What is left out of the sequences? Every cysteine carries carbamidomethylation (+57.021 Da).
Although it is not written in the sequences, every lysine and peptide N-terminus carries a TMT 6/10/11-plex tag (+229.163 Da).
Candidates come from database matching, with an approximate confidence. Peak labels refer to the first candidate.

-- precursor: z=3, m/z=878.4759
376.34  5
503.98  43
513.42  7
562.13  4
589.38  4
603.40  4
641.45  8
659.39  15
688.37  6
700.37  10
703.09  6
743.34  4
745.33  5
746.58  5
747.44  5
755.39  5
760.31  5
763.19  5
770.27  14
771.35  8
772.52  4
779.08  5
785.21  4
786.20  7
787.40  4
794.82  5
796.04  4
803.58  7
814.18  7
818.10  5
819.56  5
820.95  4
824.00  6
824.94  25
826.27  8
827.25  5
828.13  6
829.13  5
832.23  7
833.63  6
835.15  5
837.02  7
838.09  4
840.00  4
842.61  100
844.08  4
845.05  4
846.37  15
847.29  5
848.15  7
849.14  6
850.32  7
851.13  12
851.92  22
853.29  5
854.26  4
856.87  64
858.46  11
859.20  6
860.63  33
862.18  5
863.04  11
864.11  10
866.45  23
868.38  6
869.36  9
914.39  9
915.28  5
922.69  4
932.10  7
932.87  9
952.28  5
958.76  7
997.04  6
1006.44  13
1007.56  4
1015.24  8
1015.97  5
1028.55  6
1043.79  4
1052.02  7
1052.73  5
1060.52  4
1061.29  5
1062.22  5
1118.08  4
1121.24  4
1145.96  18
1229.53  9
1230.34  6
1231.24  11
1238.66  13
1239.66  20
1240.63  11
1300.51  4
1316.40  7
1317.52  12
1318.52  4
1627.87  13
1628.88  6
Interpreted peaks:
760.31,y4+
1006.44,y6+
503.98,y6++
1317.52,y9+
860.63,y13++
932.87,y15++
997.04,y16++
1145.96,y19++
641.45,b4+
770.27,b5+
914.39,b7+
1028.55,b8+
1229.53,b10+
1316.40,b11+
1627.87,b14+
743.34,y4-NH3+
851.92,y13-NH3++ or y13-H2O++
771.35,b5+ isotope
915.28,b7+ isotope
1007.56,y6+ isotope
1230.34,b10+ isotope
1318.52,y9+ isotope
1628.88,b14+ isotope
Candidates, best first:
1. LGLQEGSNNSSPVDFVNNKR (confidence 99%)
Molecular formula: C107[13C]8H187N31[15N]2O37 | Calculated mass: 2632.3975 Da | Precursor error: +3.2 ppm | Explained intensity: 28% | Cleavages seen: 9 of 19 | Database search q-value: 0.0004 | From protein: Sperm-associated antigen 5 (SPAG5, Q96R06) | Residues: 56-75 | Neutral mass: 2632.406 Da | Order not fixed by the main ion series: G2-Q4, G6-S7, N9-S10, P12-D14, F15-V16, N17-R20

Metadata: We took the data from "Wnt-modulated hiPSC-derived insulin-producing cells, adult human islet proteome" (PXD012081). Organism: Homo sapiens. Recorded for this sample: run type: fraction series; material: hiPSC-derived pancreatic endocrine cells and adult pancreatic islets (mixed in TMT pool); extract: basic pH reversed-phase peptide fraction. The enzyme used for digestion was trypsin. Mass spectrometer: Orbitrap Fusion. Fragmentation method: CID. Fragment m/z values are accurate only to about 0.5.